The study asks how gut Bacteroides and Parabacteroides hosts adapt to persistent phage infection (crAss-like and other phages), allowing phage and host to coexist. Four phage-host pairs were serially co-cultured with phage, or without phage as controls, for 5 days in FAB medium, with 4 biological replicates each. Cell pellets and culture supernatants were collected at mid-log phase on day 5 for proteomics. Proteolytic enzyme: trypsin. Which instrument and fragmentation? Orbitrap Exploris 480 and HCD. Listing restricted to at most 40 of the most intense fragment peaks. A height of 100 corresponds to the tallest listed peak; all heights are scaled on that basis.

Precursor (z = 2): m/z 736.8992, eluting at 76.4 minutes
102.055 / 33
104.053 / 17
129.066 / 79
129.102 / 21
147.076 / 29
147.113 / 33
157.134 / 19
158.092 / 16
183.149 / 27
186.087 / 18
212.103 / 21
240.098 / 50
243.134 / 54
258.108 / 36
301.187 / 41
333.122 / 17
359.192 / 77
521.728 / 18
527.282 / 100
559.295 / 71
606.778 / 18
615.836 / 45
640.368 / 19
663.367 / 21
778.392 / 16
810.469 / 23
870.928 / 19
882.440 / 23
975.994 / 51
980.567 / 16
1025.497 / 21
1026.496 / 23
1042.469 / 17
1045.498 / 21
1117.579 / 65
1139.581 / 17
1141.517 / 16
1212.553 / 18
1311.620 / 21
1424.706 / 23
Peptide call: IELPNKDMPFLR
Confidence: high, 90%
Mods: none
Calculated mass: 1471.7857 Da
Cleavages seen: 4 of 11
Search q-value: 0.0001
Observed mass: 1471.784 Da
Explained peaks: 559.295 (y9++), 1117.579 (y9), 243.134 (b2), 615.836 (y10++), 102.055 (immonium E), 663.367 (y5), 104.053 (immonium M), 778.392 (y6), 158.092 (y1-NH3)
Looks chimeric with: EQPLDTDYHEAVAVIPAPDK (3+), giving 147.113 (y1), 258.108 (b2), 359.192 (y3), 527.282 (y5), 640.368 (y6), 810.469 (y8)